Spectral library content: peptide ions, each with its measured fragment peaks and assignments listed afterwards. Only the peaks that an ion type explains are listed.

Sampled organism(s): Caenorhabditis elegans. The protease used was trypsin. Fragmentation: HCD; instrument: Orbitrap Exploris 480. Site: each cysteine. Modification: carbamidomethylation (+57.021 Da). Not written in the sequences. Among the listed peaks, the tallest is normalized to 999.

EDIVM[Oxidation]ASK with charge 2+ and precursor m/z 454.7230
129.10;721[y1-H2O] 130.09;296[y1-NH3] 147.11;545[y1] 217.08;145[a2] 227.07;225[b2-H2O] 234.14;385[y2] 245.08;234[b2] 305.18;435[y3] 388.22;360[y4-CH4SO] 439.21;211[b4-H2O]
452.21;902[y4] 487.29;385[y5-CH4SO] 551.28;999[y5] 600.37;153[y6-CH4SO] 664.37;310[y6] 779.40;139[y7]
Confidence in the match: 99%

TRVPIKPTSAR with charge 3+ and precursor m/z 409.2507
158.09;65[y1-NH3] 175.12;285[y1] 241.13;77[b2-NH3] 258.15;96[b2] 266.15;572[y5²⁺] 333.19;110[y3] 357.22;224[b3] 434.23;242[y4] 513.27;71[y5-H2O] 531.29;999[y5]
539.36;477[a5] 567.36;499[b5] 659.38;70[y6] 695.45;283[b6]
Confidence in the match: 99%

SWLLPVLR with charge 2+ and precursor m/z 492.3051
175.12;392[y1] 246.12;524[a2] 274.12;879[b2] 387.20;258[b3] 484.32;954[y4] 597.41;511[y5] 710.49;999[y6]
Confidence in the match: 98%

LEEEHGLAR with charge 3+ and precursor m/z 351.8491
175.12;452[y1] 215.14;338[a2] 246.15;361[y2] 277.16;777[y5²⁺] 332.68;251[y6-H2O²⁺] 341.68;139[y6²⁺] 397.20;506[y7-H2O²⁺] 406.20;222[y7²⁺] 416.26;999[y4] 461.72;996[y8-H2O²⁺]
470.72;408[y8²⁺] 553.32;468[y5] 682.36;257[y6]
Confidence in the match: 99%

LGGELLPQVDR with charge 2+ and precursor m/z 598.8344
143.12;169[a2] 171.11;121[b2] 175.12;179[y1] 357.17;211[b4] 470.26;188[b5] 485.27;99[y8²⁺] 614.32;999[y5] 727.41;255[y6] 840.50;164[y7] 1083.57;148[y10]
Confidence in the match: 99%